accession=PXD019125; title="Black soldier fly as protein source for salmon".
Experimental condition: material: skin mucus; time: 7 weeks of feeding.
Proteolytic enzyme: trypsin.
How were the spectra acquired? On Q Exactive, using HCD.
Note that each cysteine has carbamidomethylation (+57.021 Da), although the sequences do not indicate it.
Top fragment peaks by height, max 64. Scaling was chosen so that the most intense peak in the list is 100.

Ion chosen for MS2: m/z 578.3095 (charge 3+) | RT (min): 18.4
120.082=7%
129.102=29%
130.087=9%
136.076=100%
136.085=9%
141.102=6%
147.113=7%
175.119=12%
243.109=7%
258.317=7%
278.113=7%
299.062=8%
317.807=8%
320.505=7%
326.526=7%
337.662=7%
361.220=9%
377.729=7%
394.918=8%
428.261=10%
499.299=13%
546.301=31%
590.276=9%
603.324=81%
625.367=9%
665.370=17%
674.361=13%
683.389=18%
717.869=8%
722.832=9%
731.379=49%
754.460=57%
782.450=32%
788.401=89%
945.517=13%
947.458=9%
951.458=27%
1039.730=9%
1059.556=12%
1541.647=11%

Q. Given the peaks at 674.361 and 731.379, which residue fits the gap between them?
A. Difference 57.018, in line with glycine (G) (residue mass 57.021).

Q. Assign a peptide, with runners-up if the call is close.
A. IASRAPSVYGGAGGQSVR - 0.99

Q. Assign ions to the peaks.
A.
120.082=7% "?"
129.102=29% "?"
130.087=9% "?"
136.076=100% "Imm-Y"
136.085=9% "?"
141.102=6% "?"
147.113=7% "?"
175.119=12% "y1"
243.109=7% "GGQ internal"
258.317=7% "?"
278.113=7% "YGG internal"
299.062=8% "?"
317.807=8% "?"
320.505=7% "?"
326.526=7% "?"
337.662=7% "?"
361.220=9% "y3"
377.729=7% "?"
394.918=8% "?"
428.261=10% "b4"
499.299=13% "b5"
546.301=31% "y5"
590.276=9% "?"
603.324=81% "y6"
625.367=9% "?"
665.370=17% "b7-H2O"
674.361=13% "y7"
683.389=18% "b7"
717.869=8% "?"
722.832=9% "?"
731.379=49% "y8"
754.460=57% "a8"
782.450=32% "b8"
788.401=89% "y9"
945.517=13% "b9"
947.458=9% "?"
951.458=27% "y10"
1039.730=9% "?"
1059.556=12% "b11"
1541.647=11% "?"

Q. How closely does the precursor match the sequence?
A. m/z calculated: 578.3078. Resulting error: +2.9 ppm.

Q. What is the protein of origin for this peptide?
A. Keratin, type I cytoskeletal 13 (LOC106564957, A0A1S3L7Q2), residues 28 to 45.

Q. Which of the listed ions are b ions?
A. b4, b5, b7, b8, b9 and b11.